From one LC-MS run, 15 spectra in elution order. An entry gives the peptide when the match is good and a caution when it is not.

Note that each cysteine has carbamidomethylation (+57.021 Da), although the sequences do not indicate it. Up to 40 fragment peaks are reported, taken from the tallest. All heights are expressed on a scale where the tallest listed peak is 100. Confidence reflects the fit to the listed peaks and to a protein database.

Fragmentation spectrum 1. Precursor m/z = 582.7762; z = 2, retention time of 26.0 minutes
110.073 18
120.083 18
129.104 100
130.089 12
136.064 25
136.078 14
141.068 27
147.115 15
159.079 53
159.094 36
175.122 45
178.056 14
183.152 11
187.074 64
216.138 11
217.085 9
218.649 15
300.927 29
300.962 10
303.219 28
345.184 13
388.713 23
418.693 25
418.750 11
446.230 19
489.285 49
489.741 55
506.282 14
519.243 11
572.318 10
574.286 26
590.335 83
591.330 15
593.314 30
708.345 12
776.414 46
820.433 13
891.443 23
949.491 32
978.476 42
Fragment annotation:
  175.12 y1 +R
  303.22 y2 +K
  489.29 y4 +GE
  590.34 y5 +T
  776.41 y6 +W
  388.71 y6^2+
  891.44 y7 +D
  446.23 y7^2+
  978.48 y8 +S
  489.74 y8^2+
  187.07 b2 +GE
  572.32 y5-H2O
  159.08 a2
  217.09 int. ES
  159.09 imm(W)
Peptide: GESDWTGEKR
P(correct): 99%
Bond coverage: 7 of 9

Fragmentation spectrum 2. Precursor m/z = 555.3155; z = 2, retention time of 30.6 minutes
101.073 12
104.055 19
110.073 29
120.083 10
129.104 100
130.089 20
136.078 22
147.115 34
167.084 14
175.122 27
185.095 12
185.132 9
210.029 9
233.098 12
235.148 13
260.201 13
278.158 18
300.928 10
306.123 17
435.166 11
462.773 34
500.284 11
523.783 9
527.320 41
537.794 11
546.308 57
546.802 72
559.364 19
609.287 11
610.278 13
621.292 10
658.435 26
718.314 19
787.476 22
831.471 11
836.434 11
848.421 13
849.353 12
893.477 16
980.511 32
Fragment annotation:
  175.12 y1 +R
  559.36 y5
  658.44 y6 +V
  787.48 y7 +E
  462.77 y8^2+ +H
  836.43 b8
  306.12 b3-NH3
  435.17 b4-NH3
  101.07 a1
  546.31 p-H2O^2+
  546.80 p-NH3^2+
  110.07 imm(H)
Peptide: QGHEVTAIVR
P(correct): 99%
Bond coverage: 6 of 9

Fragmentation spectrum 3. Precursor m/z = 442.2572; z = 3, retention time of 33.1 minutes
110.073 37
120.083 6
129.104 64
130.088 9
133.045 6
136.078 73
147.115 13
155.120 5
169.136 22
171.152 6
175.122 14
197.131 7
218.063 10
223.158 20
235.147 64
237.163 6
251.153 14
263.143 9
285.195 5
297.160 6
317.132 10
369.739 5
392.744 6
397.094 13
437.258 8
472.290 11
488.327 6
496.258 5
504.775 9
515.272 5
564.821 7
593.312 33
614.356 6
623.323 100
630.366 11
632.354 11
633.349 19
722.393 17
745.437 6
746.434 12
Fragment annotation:
  147.12 y1 +K
  632.35 y5
  745.44 y6 +I
  564.82 y9^2+ +VFH
  614.36 y10^2+ +V
  197.13 b2 +PV
  129.10 y1-H2O
  130.09 y1-NH3
  169.14 a2
  110.07 imm(H)
  120.08 imm(F)
Peptide: PVVFHINENKK
P(correct): 90%
Bond coverage: 5 of 10

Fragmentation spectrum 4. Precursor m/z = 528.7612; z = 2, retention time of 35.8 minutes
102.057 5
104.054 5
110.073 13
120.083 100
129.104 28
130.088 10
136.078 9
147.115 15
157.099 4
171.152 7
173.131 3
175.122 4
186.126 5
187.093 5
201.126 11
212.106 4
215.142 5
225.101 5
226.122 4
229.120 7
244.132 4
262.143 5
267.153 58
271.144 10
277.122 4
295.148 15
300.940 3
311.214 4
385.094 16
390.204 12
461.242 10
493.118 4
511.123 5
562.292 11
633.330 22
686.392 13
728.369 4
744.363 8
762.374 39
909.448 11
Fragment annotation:
  147.12 y1 +K
  262.14 y2 +D
  390.20 y4 +GA
  461.24 y5 +A
  562.29 y6 +T
  633.33 y7 +A
  762.37 y8 +E
  909.45 y9 +F
  295.15 b2 +FF
  129.10 y1-H2O
  130.09 y1-NH3
  244.13 y2-H2O
  744.36 y8-H2O
  267.15 a2
  277.12 int. FE
  102.06 imm(E)
  120.08 imm(F)
Peptide: FFEATAGADK
P(correct): 99%
Bond coverage: 8 of 9

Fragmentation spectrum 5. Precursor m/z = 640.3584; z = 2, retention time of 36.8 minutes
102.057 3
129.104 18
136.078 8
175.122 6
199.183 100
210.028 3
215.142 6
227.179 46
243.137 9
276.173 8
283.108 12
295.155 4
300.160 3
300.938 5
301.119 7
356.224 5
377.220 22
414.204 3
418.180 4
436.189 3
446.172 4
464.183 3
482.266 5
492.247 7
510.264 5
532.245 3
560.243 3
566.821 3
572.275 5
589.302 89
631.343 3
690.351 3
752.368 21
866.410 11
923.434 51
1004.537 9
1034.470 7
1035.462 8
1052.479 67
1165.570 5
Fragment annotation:
  1004.54 y9
  566.82 y10^2+ +K
  276.17 b2 +FK
  377.22 b3 +T
  631.34 p-H2O^2+
Peptide: FKTEQGELSLK
P(correct): 90%
Bond coverage: 3 of 10

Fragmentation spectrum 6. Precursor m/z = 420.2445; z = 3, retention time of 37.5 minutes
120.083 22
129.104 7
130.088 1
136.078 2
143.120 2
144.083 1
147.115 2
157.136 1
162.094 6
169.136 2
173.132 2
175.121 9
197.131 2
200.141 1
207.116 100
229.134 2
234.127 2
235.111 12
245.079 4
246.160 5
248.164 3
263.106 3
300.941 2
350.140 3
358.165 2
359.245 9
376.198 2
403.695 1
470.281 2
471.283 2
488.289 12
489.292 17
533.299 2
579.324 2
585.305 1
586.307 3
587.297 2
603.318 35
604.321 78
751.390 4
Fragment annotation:
  147.12 y1 +K
  248.16 y2 +T
  533.30 y5 +IGD
  130.09 y1-NH3
Peptide: KQIDQLIGDTK
P(correct): 90%
Bond coverage: 3 of 10

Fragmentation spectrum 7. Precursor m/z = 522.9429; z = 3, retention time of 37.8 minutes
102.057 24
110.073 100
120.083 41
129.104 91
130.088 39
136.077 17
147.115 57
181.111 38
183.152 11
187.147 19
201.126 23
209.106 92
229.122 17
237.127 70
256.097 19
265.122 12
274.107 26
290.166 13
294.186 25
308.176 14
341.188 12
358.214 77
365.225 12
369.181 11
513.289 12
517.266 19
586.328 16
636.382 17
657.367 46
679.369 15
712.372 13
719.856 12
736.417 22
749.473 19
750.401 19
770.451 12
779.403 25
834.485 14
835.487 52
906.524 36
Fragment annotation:
  147.12 y1 +K
  636.38 y5
  719.86 y12^2+
  130.09 y1-NH3
  517.27 p-NH3^3+
  120.08 imm(F)
Peptide: KMEENGELDKFVK
P(correct): 90%
Bond coverage: 3 of 12

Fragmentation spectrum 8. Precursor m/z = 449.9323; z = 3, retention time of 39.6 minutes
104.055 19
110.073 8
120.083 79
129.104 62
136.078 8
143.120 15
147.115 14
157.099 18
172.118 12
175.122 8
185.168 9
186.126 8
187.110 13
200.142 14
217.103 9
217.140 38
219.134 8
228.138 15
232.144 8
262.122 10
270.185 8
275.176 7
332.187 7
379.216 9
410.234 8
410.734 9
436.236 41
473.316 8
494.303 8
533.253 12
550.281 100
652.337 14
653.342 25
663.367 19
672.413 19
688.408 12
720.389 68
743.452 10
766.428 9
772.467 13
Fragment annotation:
  147.12 y1 +K
  473.32 y4 +VQV
  772.47 y7 +GEI
  494.30 y9^2+ +SK
  262.12 b2 +FN
  129.10 y1-H2O
  120.08 imm(F)
Peptide: FNVSKGEIVQVK
P(correct): 90%
Bond coverage: 5 of 11

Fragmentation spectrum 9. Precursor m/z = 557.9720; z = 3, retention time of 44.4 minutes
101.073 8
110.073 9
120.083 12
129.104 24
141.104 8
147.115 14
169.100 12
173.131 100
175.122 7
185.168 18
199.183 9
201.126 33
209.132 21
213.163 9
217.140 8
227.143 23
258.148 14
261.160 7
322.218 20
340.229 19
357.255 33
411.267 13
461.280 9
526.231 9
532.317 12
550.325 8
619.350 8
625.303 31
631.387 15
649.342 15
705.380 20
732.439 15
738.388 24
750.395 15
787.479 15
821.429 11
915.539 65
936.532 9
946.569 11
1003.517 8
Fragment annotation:
  147.12 y1 +K
  649.34 y7
  750.40 y8 +T
  821.43 y9 +A
  526.23 b5
  625.30 b6 +V
  738.39 b7 +I
  129.10 y1-H2O
  110.07 imm(H)
Peptide: HTDTAVILATGGSAMVK
P(correct): 90%
Bond coverage: 7 of 16

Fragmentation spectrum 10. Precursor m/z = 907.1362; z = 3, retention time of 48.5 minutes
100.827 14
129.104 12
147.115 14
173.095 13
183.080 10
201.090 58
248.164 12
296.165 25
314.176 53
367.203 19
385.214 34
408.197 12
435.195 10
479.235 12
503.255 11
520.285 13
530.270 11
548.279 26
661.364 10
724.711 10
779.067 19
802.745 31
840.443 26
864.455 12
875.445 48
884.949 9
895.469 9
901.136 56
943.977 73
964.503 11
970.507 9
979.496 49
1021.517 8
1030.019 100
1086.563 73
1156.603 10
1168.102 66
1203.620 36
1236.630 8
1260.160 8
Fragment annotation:
  147.12 y1 +K
  248.16 y2 +T
  408.20 y3 +C
  479.24 y4 +A
  964.50 y8
  875.45 y15^2+
  943.98 y16^2+ +H
  979.50 y17^2+ +A
  1030.02 y18^2+ +T
  1086.56 y19^2+ +L
  1168.10 y20^2+ +Y
  1203.62 y21^2+ +A
  802.75 y21^3+
  1260.16 y22^2+ +L
  840.44 y22^3+
  201.09 b2 +EA
  314.18 b3 +L
  385.21 b4 +A
  548.28 b5 +Y
  661.36 b6 +L
  970.51 b9 +TAH
  1156.60 b21^2+
  1236.63 b22^2+ +C
  129.10 y1-H2O
  183.08 b2-H2O
  296.17 b3-H2O
  367.20 b4-H2O
  530.27 b5-H2O
  173.10 a2
  520.29 a5
  901.14 p-H2O^3+
Peptide: EALAYLTAHGEEVTNRPFLQACTK
P(correct): 99%
Bond coverage: 13 of 23

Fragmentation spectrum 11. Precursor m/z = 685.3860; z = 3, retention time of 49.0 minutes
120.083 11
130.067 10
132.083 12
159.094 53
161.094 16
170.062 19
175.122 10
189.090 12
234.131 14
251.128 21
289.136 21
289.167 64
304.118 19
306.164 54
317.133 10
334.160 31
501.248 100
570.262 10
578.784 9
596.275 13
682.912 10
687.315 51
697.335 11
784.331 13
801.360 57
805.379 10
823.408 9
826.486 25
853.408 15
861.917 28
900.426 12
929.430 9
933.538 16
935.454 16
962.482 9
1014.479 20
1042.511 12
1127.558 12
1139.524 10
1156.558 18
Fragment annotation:
  175.12 y1 +R
  682.91 y11^2+
  826.49 y14^2+ +SSI
  933.54 y16^2+ +DV
  189.09 b2 +TS
  304.12 b3 +D
  161.09 a2
Peptide: TSDVSSILIEKDHLIVER
P(correct): 60%
Alternatives: anything else, probability 40%

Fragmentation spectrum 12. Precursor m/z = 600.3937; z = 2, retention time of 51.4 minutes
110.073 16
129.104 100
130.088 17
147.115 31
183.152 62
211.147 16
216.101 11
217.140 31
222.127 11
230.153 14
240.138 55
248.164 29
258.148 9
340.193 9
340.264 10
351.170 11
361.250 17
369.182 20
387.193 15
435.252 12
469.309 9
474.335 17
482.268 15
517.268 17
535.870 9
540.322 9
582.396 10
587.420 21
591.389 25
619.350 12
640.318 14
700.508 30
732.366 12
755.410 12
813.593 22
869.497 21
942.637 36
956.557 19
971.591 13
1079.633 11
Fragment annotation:
  147.12 y1 +K
  248.16 y2 +T
  361.25 y3 +I
  474.34 y4 +L
  587.42 y5 +L
  700.51 y6 +L
  813.59 y7 +I
  942.64 y8 +E
  535.87 y9^2+ +K
  258.15 b2 +EK
  387.19 b3 +E
  129.10 y1-H2O
  130.09 y1-NH3
  240.14 b2-H2O
  369.18 b3-H2O
  482.27 b4-H2O
  230.15 a2
  591.39 p-H2O^2+
  340.26 int. ILL
  469.31 int. EILL
Peptide: EKEILLLITK
P(correct): 99%
Bond coverage: 9 of 9

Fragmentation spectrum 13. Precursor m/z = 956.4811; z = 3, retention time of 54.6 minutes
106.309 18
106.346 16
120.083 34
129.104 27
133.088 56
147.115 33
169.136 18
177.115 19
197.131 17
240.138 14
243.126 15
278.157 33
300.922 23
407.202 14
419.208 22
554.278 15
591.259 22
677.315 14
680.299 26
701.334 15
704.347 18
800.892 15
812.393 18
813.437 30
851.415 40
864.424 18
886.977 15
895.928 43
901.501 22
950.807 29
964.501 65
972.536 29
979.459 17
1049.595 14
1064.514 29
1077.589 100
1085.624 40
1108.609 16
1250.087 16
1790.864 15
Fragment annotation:
  147.12 y1 +K
  278.16 y2 +M
  407.20 y3 +E
  680.30 y6 +TGD
  864.42 y8 +AI
  979.46 y9 +D
  554.28 y10^2+ +K
  895.93 y17^2+
  419.21 b3 +RFD
  591.26 b5 +GD
  704.35 b6 +L
  851.42 b7 +F
  964.50 b8 +L
  1077.59 b9 +L
  129.10 y1-H2O
  1049.60 a9
  950.81 p-NH3^3+
  240.14 int. PAA
  120.08 imm(F)
Peptide: RFDGDLFLLPAAQNSDKDAITGDEMK
P(correct): 99%
Bond coverage: 13 of 25

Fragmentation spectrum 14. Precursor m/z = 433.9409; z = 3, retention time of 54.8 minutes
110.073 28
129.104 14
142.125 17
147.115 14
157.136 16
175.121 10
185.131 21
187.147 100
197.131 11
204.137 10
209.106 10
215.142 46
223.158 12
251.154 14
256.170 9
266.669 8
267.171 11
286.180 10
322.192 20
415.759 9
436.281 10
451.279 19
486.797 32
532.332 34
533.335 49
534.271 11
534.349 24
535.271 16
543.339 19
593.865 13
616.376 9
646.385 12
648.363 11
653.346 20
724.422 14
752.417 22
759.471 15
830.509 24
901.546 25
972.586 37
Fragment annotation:
  147.12 y1 +K
  646.39 y5
  759.47 y6 +L
  830.51 y7 +A
  415.76 y7^2+
  901.55 y8 +A
  451.28 y8^2+
  972.59 y9 +A
  486.80 y9^2+
  543.34 y10^2+ +I
  593.87 y11^2+ +T
  215.14 b2 +IT
  129.10 y1-H2O
  197.13 b2-H2O
  187.15 a2
  157.14 int. IA-CO
  185.13 int. IA
  256.17 int. IAA
  286.18 int. TIA
Peptide: ITIAAALEKLEK
P(correct): 99%
Bond coverage: 8 of 11

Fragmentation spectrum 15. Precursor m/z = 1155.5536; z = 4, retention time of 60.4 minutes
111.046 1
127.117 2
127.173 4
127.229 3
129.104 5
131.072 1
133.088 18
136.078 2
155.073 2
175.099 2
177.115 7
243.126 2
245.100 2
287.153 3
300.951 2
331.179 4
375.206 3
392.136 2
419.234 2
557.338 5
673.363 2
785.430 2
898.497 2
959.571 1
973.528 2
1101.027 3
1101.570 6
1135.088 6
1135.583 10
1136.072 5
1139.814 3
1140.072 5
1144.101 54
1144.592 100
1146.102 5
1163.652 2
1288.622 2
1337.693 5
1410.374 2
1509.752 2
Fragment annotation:
  557.34 y5
  1288.62 y11
  245.10 b2 +M(+15.99)P
  392.14 b3 +M(+15.99)
  129.10 y1-H2O
  136.08 imm(Y)
Peptide: M(+15.99)PM(+15.99)PQWGGDLSELKFEDITYYVKPSEGTVSDWDEVPAEIK
P(correct): 60%
Alternatives: anything else, probability 40%

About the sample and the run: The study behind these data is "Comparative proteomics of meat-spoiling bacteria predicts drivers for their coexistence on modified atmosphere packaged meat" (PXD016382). The sample: material: bacterial cells; medium: meat simulation medium; time: exponential growth phase. The digesting enzyme was trypsin. Instrument and fragmentation method: Q Exactive HF-X, HCD.